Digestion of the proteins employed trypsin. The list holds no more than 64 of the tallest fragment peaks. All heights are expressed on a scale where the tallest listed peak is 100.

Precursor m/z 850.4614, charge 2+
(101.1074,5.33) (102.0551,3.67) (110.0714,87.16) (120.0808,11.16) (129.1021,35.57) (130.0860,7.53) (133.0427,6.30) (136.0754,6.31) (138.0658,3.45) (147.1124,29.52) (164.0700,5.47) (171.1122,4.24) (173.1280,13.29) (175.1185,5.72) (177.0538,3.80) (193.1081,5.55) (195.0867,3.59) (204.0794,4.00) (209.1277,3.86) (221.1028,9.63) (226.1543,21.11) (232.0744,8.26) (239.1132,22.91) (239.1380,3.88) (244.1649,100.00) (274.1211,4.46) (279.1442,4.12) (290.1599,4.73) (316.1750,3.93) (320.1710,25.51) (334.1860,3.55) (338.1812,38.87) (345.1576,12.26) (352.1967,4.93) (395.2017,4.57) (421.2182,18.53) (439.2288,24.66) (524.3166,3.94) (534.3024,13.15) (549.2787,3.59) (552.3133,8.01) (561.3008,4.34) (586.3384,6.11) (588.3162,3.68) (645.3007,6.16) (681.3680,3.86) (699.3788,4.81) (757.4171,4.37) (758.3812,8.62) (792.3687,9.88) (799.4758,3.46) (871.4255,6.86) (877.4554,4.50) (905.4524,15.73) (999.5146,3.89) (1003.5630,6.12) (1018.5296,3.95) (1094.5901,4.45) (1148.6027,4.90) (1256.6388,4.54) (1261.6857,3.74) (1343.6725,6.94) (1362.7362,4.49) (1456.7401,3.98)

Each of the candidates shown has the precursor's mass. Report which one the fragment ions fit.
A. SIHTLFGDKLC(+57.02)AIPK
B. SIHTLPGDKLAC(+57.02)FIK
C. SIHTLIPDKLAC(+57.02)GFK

Option A.

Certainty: very high
Fragment ions: y1 +K (147.1124); y2 +P (244.1649); y5 +C(+57.02)AI (588.3162); y10 (1148.6027); y11 +L (1261.6857); y12 +T (1362.7362); b3 +SIH (338.1812); b4 +T (439.2288); b5 +L (552.3133); b6 +F (699.3788); b8 +GD (871.4255); b9 +K (999.5146); b12 +LC(+57.02)A (1343.6725); b13 +I (1456.7401); y1-H2O (129.1021); y1-NH3 (130.0860); y2-H2O (226.1543); b3-H2O (320.1710); b4-H2O (421.2182); b5-H2O (534.3024); b6-H2O (681.3680); b10-H2O (1094.5901); a2 (173.1280); a5 (524.3166); int(C(+57.02)A-CO) (204.0794); int(HT-H2O) (221.1028); int(C(+57.02)A) (232.0744); int(HT) (239.1132); int(LC(+57.02)) (274.1211); int(IHT-H2O) (334.1860); int(LC(+57.02)A) (345.1576); int(IHT) (352.1967); Imm-K (101.1074); Imm-H (110.0714); Imm-F (120.0808); Imm-C(cam) (133.0427)